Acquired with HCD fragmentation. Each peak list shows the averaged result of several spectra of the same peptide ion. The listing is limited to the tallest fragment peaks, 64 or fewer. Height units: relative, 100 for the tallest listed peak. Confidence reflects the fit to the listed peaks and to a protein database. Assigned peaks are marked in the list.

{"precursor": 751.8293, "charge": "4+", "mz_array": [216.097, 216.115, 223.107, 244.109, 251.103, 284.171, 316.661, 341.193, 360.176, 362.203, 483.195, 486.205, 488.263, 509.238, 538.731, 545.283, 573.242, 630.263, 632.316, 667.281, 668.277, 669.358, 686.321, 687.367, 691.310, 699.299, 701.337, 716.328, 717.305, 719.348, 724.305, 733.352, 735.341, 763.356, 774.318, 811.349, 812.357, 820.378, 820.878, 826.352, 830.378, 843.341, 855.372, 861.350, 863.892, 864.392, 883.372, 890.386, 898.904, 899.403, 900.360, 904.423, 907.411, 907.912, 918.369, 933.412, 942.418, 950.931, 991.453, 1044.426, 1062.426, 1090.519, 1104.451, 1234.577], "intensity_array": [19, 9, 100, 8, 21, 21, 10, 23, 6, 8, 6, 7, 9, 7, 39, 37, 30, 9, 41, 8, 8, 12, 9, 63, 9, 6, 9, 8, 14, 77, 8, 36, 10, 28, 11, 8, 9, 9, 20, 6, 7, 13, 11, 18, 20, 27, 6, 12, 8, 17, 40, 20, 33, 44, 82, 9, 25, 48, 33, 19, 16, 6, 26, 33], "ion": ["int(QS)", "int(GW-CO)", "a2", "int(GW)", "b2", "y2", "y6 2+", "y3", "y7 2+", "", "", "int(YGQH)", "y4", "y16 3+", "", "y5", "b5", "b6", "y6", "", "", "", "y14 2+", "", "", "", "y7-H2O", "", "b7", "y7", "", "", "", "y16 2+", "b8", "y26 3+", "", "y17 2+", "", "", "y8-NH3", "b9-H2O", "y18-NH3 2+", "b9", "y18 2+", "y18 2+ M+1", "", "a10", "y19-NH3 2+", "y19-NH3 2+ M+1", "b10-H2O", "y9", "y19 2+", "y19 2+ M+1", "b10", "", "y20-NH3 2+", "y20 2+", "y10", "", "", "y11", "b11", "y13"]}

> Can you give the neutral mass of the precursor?
3003.288 Da, the result of (m/z minus 1.00728) times 4.

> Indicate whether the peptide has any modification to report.
No, none.

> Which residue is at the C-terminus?
Lysine, written K.

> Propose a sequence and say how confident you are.
#1 SYGQHGSGSGWSSSNGPHGSVSGQSSGFGHK: confident

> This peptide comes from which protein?
Hornerin (HRNR, Q86YZ3), residues 674 to 704.

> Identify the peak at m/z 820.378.
m/z 820.378 is assigned as y17 2+, that is, the last 17 residues (NGPHGSVSGQSSGFGHK), charge 2+.

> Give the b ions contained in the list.
b2, b5, b6, b7, b8, b9, b10 and b11.

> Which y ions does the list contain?
y2, y3, y4, y5, y6, y7, y9, y10, y11, y13, y14, y16, y17, y18, y19, y20 and y26.